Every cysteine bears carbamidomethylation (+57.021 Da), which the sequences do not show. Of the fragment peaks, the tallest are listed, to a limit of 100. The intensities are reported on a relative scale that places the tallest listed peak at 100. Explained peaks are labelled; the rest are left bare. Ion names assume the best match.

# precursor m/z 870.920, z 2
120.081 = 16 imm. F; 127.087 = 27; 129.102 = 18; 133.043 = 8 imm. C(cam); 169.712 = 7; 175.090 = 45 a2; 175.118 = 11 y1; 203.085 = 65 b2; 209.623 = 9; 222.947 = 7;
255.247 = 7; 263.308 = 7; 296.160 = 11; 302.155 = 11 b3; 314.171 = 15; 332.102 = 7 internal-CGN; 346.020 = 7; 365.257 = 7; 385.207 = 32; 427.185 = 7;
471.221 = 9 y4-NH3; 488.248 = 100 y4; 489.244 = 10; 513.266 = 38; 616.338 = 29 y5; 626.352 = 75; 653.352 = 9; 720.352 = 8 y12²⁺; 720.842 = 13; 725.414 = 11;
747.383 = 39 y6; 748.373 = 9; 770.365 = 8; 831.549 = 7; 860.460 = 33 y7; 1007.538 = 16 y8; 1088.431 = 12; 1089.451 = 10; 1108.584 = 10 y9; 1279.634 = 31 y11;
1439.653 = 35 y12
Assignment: AMVCGNTFLMKPSER
ID confidence: 99%
Share of listed intensity explained: 57%; Bond coverage: 10 of 14; Protein match: Methylmalonate-semialdehyde/malonate-semialdehyde dehydrogenase [acylating], mitochondrial (ALDH6A1, Q02252); Residues: 199-213; Observed mass: 1739.825 Da

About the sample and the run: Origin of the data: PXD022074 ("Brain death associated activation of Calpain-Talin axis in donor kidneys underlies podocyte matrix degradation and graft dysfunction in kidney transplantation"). The sample comes from Homo sapiens. Experimental condition: run type: fraction series; material: kidney cortex biopsy, pooled; fraction: gel slice 13. Proteins were subjected to digestion with trypsin. The experiment used Q Exactive HF as its mass spectrometer.